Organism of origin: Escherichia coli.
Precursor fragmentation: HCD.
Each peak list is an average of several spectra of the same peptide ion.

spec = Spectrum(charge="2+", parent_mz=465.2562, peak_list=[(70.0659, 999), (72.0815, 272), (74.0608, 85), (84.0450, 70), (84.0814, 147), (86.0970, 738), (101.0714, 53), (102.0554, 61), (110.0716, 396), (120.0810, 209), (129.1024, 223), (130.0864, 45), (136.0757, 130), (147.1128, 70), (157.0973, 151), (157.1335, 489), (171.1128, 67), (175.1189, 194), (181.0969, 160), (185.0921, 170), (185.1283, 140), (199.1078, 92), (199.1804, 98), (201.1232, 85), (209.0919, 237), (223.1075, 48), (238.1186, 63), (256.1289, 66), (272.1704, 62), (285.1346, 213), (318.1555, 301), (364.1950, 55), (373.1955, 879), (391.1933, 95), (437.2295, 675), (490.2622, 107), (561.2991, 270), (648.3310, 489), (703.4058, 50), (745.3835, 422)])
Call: ALPSAVSER, secure, 99%
Mods: none
Elemental formula: C39H68N12O14
Monoisotopic mass: 928.4978 Da
Bonds covered: 6 of 8
Protein match: Bifunctional protein PutA (putA, P09546)
Position in protein: 1231-1239
Stretches of unproven order: A1-L2, S7-E8
Fragment assignments:
175.1189	y1
391.1933	y3
490.2622	y4
561.2991	y5
648.3310	y6
745.3835	y7
373.1955	y7 2+
185.1283	b2
157.1335	a2
157.0973	int(PS-CO)
171.1128	int(AV)
185.0921	int(PS)
238.1186	int(PSA-H2O)
256.1289	int(PSA)
70.0659	P immonium
72.0815	V immonium
84.0450	E-H2O immonium
86.0970	L/I immonium
102.0554	E immonium